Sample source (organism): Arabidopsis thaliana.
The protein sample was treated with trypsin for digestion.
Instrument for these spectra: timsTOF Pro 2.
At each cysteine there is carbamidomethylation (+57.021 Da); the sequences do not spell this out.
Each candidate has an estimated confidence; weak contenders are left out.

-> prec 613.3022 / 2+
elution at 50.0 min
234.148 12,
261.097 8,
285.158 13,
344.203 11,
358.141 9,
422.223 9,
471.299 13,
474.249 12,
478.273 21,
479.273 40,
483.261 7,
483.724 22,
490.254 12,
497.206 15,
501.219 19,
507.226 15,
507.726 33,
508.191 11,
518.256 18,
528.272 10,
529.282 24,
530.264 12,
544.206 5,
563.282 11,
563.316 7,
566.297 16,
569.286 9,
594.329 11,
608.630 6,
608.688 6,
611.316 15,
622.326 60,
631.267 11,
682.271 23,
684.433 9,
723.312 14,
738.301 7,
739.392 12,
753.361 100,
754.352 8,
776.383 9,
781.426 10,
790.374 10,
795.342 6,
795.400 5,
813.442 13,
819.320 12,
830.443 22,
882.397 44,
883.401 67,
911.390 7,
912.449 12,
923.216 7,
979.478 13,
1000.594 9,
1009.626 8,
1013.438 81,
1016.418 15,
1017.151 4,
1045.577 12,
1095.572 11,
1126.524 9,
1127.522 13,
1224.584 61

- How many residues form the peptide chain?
  Residues: 11.

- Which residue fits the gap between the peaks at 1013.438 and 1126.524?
  The gap equals 113.086 and corresponds to leucine or isoleucine (L/I), which has a residue mass of 113.084.

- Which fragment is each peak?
  234.148,y2
344.203,b3
478.273,y4
507.226,y9²⁺
622.326,y6
753.361,y7
882.397,y8
1013.438,y9
1126.524,y10
1127.522,y10 M+1

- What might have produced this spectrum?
  VLMEMGSPFSK, firm

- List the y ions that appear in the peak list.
  y2, y4, y6, y7, y8, y9 and y10.

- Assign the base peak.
  mz=753.361; ion=y7; description=the last 7 residues (MGSPFSK), charge 1+

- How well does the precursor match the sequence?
  That is an error of +1.3 ppm, since the calculated m/z is 613.3014.

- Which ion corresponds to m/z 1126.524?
  The peak at m/z 1126.524 is assigned to y10, which represents the last 10 residues (LMEMGSPFSK), charge 1+.